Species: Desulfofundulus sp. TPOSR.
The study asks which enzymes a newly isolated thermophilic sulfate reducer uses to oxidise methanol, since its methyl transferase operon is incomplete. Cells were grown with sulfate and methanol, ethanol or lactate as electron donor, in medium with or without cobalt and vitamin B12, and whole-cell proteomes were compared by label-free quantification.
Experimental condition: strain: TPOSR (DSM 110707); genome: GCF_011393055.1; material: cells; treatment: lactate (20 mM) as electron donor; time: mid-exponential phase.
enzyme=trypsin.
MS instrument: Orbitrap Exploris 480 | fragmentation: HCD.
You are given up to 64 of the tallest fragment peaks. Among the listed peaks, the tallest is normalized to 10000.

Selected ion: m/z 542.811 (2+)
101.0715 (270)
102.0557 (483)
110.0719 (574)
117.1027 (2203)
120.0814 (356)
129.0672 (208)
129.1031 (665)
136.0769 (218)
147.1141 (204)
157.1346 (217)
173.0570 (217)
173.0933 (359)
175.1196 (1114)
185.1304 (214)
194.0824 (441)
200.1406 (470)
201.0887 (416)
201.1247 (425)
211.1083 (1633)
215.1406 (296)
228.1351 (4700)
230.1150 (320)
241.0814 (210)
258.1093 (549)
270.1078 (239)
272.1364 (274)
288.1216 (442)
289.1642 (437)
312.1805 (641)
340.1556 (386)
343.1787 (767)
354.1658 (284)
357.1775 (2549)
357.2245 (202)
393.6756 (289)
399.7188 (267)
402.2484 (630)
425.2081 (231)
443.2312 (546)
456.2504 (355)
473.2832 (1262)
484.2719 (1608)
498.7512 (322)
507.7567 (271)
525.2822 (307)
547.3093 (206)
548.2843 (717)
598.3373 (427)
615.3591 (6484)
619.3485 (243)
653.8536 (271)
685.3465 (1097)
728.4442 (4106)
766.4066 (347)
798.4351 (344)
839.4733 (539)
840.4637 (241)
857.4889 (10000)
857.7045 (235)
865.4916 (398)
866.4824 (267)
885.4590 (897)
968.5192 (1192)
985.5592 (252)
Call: VQEIAAAINR
Probability: 99%
Modified residues: none | Calculated monoisotopic mass: 1083.6037 Da | Share of listed intensity explained: 70% | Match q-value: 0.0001 | Protein match: Predicted ATPase of the ABC class (SAMN02745219_00454, A0A1M6BNC2) | Measured neutral mass: 1083.607 Da
Peak identities:
175.1196 y1
289.1642 y2
402.2484 y3
473.2832 y4
615.3591 y6
728.4442 y7
857.4889 y8
985.5592 y9
228.1351 b2
357.1775 b3
272.1364 y2-17
598.3373 y6-17
839.4733 y8-18
840.4637 y8-17
968.5192 y9-17
484.2719 y9-18^2+
211.1083 b2-17
340.1556 b3-17
200.1406 a2
157.1346 int IA-28
185.1304 int IA
230.1150 int QE-28
258.1093 int QE
101.0715 imm Q
102.0557 imm E